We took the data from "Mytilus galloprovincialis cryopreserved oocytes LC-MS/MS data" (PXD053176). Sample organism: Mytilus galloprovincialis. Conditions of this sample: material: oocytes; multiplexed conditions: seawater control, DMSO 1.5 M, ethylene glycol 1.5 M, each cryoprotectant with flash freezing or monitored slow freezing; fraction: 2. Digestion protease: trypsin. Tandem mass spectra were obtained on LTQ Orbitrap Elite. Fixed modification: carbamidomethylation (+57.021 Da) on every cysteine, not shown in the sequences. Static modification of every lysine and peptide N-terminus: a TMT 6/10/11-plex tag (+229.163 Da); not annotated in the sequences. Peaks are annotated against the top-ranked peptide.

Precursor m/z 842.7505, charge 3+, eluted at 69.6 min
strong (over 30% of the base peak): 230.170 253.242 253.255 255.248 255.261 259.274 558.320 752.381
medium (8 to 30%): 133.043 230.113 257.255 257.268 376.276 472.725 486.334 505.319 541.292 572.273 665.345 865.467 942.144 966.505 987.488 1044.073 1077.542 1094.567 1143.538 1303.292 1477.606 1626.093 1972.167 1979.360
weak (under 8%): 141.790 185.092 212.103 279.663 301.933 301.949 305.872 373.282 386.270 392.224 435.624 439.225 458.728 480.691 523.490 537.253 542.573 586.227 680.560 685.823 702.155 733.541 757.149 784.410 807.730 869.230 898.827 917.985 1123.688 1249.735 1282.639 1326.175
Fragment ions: 376.276 (y1), 505.319 (y2), 665.345 (y3), 752.381 (y4), 865.467 (y5), 966.505 (y6), 1094.567 (y7), 1282.639 (y9), 386.270 (b1), 558.320 (b3), 279.663 (b3++), 784.410 (b5), 472.725 (b6++), 1143.538 (b8), 572.273 (b8++), 1077.542 (y7-NH3), 541.292 (b3-NH3), 586.227 (internal PECAQ), 133.043 (Imm-C(cam)), 230.170 (whole tag)
Rank 1: RGDPECAQTSTQTISCEK
Conf.: firm, 99%
Mods: only the fixed ones
Molecular formula: C96[13C]8H174N28[15N]2O38S2
Precursor mass error: +1.6 ppm
Explained intensity: 46%
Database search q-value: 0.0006
Source protein: Pleiotrophin/Midkine C-terminal domain-containing protein (MGAL_10B026515, A0A8B6EBU5)
Measured neutral mass: 2525.230 Da
Residues the ladder does not order: G2-D3, P4-E5, A7-Q8, S10-T11